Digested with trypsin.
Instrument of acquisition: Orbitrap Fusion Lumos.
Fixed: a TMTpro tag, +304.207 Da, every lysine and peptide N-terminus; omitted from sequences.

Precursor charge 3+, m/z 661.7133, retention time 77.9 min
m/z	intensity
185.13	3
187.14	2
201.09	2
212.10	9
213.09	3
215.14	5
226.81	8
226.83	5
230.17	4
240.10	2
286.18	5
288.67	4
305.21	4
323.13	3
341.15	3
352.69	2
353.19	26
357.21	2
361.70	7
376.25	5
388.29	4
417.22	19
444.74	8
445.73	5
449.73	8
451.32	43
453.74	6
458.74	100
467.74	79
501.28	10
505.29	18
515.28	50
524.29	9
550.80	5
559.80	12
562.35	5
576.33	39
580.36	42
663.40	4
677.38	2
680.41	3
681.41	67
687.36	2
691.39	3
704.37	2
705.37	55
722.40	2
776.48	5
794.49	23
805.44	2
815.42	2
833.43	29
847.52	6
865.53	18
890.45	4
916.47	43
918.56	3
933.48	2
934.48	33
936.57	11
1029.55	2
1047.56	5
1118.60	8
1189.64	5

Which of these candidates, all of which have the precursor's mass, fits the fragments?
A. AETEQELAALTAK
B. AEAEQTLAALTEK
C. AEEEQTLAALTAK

B - AEAEQTLAALTEK. b and y ions with a match: 3 for A, 15 for B and 3 for C.

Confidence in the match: secure
Identified fragments: int(LA) at 185.13; int(TL-CO) at 187.14; int(EA) at 201.09; int(TL) at 215.14; int(TLA) at 286.18; cleaved tag at 305.21; int(TLAA) at 357.21; b1 at 376.25; y1 at 451.32; b2 at 505.29; y2-H2O at 562.35; b3 at 576.33; y2 at 580.36; y3-H2O at 663.40; a4 at 677.38; y3 at 681.41; b4-H2O at 687.36; b4 at 705.37; y4-H2O at 776.48; y4 at 794.49; a5 at 805.44; b5-H2O at 815.42; b5 at 833.43; y5-H2O at 847.52; y5 at 865.53; b6-H2O at 916.47; y6-H2O at 918.56; b6 at 934.48; y6 at 936.57; b7-H2O at 1029.55; b7 at 1047.56; b8 at 1118.60; b9 at 1189.64